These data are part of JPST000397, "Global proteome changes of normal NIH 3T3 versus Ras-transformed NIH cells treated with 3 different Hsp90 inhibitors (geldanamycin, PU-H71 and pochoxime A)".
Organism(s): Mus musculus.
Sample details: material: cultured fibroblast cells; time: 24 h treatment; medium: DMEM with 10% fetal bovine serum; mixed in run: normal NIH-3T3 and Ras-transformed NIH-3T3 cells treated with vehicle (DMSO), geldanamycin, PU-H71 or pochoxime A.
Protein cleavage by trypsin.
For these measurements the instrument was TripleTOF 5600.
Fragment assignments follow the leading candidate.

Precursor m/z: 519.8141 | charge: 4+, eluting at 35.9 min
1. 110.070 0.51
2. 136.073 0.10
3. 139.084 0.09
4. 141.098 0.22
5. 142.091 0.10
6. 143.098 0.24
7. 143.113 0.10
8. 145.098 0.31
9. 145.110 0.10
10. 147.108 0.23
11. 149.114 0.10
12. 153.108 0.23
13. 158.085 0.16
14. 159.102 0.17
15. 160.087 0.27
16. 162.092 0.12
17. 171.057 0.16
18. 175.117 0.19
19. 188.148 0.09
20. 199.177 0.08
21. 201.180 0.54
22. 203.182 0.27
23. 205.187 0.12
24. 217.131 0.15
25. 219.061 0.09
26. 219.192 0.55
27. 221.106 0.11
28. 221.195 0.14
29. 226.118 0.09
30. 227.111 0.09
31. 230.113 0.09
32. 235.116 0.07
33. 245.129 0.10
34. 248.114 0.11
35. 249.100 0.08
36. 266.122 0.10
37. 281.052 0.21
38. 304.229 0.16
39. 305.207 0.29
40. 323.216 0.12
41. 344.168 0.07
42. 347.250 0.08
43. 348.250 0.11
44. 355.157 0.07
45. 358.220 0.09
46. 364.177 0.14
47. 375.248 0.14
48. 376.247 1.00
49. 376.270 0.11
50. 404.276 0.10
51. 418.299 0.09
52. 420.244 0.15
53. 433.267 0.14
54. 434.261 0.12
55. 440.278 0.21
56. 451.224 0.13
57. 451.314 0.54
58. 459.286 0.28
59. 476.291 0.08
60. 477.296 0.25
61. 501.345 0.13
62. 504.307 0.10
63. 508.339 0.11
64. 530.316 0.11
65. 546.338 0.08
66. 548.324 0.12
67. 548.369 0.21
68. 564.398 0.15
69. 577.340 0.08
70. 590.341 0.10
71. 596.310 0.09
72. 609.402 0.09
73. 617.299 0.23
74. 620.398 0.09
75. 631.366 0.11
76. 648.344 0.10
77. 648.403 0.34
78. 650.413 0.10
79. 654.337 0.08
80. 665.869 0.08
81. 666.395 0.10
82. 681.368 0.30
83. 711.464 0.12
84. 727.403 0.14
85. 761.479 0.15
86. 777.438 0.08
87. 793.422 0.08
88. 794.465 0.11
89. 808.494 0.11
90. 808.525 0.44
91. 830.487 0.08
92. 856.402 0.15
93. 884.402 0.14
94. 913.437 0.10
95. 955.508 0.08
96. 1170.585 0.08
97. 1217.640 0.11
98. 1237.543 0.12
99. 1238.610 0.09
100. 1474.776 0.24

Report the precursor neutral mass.
Computed: 2075.227 Da. Method: (m/z − 1.00728) × 4.

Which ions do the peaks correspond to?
[(451.314, "y1 +K[+304.2054]"), (564.398, "y2 +I"), (711.464, "y3 +F"), (808.525, "y4 +P"), (650.413, "y8 2+"), (376.247, "b1 +[+304.2054]-A"), (477.296, "b2 +T"), (548.324, "b3 +A"), (777.438, "b5 +TQ"), (459.286, "b2-H2O"), (530.316, "b3-H2O"), (631.366, "b4-H2O"), (348.250, "a1"), (110.070, "immonium H")]

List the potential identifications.
[+304.2054]-ATATQLLQHPFIK[+304.2054] (confidence 99%)

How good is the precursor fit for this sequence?
The calculated m/z comes out at 519.8161, for an error of -3.8 ppm.

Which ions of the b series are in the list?
b1, b2, b3 and b5.

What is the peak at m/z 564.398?
m/z 564.398, ion y2, the last 2 residues (IK), charge 1+.

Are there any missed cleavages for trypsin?
No, none.